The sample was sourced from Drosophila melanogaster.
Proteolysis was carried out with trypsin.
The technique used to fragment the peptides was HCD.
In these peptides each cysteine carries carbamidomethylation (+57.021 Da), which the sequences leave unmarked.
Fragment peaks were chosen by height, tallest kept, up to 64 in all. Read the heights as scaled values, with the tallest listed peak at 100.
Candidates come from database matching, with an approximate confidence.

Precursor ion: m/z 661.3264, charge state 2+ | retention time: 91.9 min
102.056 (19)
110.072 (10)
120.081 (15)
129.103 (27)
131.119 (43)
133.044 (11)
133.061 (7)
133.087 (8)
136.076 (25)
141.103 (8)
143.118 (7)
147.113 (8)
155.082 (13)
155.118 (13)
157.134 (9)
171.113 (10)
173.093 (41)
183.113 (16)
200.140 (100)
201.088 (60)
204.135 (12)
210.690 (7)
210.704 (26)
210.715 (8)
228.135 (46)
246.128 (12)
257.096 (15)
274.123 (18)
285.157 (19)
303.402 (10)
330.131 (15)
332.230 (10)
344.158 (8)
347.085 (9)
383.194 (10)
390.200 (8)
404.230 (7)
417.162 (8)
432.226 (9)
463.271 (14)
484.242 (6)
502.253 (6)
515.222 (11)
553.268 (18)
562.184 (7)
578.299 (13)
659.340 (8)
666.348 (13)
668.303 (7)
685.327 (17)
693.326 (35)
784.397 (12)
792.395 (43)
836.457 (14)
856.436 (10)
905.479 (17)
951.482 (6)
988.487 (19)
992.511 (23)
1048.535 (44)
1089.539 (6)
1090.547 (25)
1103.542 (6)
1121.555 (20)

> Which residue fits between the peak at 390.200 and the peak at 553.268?
The separation is 163.068, consistent with tyrosine (Y) at residue mass 163.063.

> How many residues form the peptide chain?
It contains 11 residues.

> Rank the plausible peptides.
LCPDGLLYNEK
P(correct): 99%
Not ruled out: none close

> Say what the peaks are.
102.056: imm. E; 129.103: y1-18; 133.044: imm. C(cam); 136.076: imm. Y; 147.113: y1; 246.128: a2; 274.123: b2; 390.200: y3; 553.268: y4; 666.348: y5; 836.457: y7; 951.482: y8; 1048.535: y9

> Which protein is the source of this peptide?
Isoform A of Protein obstructor-E (obst-E, Q9VMM6-2), residues 54 to 64.

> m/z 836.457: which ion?
The ion at m/z 836.457 is y7, corresponding to the last 7 residues (GLLYNEK), charge 1+.

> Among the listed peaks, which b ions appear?
b2.